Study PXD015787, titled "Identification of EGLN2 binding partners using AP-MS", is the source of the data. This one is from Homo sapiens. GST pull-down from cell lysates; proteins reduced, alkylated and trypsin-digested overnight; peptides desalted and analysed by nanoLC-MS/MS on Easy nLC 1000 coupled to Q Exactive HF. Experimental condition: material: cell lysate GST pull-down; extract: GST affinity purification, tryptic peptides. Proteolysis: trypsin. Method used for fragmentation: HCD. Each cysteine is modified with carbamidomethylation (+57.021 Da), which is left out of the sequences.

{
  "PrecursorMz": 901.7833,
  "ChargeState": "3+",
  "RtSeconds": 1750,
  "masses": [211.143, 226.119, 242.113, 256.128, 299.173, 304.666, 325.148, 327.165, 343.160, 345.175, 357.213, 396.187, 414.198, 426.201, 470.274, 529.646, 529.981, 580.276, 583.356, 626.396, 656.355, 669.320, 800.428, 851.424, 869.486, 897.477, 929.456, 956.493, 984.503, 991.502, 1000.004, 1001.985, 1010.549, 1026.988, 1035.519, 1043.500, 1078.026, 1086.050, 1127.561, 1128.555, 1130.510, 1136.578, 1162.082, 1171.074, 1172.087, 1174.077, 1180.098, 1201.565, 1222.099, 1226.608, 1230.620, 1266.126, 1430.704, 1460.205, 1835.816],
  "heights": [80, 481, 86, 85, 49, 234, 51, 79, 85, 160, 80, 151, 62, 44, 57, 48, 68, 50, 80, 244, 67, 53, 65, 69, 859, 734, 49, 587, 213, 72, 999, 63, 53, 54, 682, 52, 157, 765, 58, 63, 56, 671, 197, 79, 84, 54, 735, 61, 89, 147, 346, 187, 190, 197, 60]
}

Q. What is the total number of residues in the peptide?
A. 27 residues long.

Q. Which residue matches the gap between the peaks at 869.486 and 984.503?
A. Delta = 115.017; match: aspartate (D) (residue mass 115.027).

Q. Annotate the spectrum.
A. internal-PL = 211.14 | b3-H2O = 226.12 | internal-ASP = 256.13 | b4-H2O = 327.17 | b4 = 345.18 | y3 = 357.21 | b5-H2O = 414.20 | y5 = 626.40 | y16²⁺ = 851.42 | y8 = 869.49 | y18²⁺ = 956.49 | y9 = 984.50 | y19-NH3²⁺ = 991.50 | y19²⁺ = 1000.00 | y20-NH3²⁺ = 1026.99 | y20²⁺ = 1035.52 | y21²⁺ = 1086.05 | y22-H2O²⁺ = 1127.56 | y22²⁺ = 1136.58 | y23-H2O²⁺ = 1171.07 | b24²⁺ = 1174.08 | y23²⁺ = 1180.10 | y24-NH3²⁺ = 1222.10 | y12 = 1226.61 | y24²⁺ = 1230.62 | y25²⁺ = 1266.13 | y14 = 1430.70

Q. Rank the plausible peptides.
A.
  ATATSTTASPLRDGFGGQDGGELRPLQ 99%

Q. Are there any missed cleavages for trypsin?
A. Total missed: 1 (after R12).

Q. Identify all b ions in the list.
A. b4 and b24.

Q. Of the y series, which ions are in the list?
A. y3, y5, y8, y9, y12, y14, y16, y18, y19, y20, y21, y22, y23, y24 and y25.